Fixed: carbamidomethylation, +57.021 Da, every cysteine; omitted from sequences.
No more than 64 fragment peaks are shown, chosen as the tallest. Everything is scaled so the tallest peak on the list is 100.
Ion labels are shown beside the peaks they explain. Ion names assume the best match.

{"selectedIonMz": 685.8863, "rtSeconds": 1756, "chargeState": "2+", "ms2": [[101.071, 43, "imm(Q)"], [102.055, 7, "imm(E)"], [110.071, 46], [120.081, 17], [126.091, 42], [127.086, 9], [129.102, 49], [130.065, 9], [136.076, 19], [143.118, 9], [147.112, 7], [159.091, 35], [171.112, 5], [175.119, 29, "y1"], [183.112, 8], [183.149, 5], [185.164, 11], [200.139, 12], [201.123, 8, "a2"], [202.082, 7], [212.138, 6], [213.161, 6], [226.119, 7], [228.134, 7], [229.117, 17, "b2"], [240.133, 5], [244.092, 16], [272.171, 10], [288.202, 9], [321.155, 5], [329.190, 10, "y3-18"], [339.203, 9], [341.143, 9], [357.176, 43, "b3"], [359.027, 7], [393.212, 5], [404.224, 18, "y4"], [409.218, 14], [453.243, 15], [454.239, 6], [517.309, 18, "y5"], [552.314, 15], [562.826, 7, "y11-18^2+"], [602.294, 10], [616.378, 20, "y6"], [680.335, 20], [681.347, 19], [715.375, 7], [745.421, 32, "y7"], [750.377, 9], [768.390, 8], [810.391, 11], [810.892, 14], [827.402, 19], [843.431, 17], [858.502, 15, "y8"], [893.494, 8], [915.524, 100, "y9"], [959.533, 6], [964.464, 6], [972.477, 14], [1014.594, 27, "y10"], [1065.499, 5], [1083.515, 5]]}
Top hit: LDQVGLEVLGTAR
Estimated probability: 0.99
Modified residues: none
Formula: C59H103N17O20
Monoisotopic mass: 1369.7565 Da
Explained intensity: 39%
Backbone bonds with an ion: 9 of 12
Source protein: Chaperonin GroEL 1 (groEL1, P40171)
Protein positions: 309-321
Taxon: Streptomyces coelicolor
Stretches of unproven order: L1-D2, G10-A12

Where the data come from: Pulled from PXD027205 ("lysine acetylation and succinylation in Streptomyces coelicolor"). The sample material stems from Streptomyces coelicolor. The study maps lysine acetylation and succinylation in Streptomyces coelicolor and tests how deleting the sirtuin-type deacylases CobB1 and CobB2 changes them. Wild type was profiled for the acetylome, and wild type, ∆SccobB1 and ∆SccobB2 were quantified in three biological replicates after antibody enrichment of acetylated or succinylated peptides. The sample: strain: M145; material: mycelium cells; medium: TSB with 50 mM glucose; time: log phase, 2 days. The protease here was trypsin. Fragmentation by HCD; spectra measured on Q Exactive HF-X.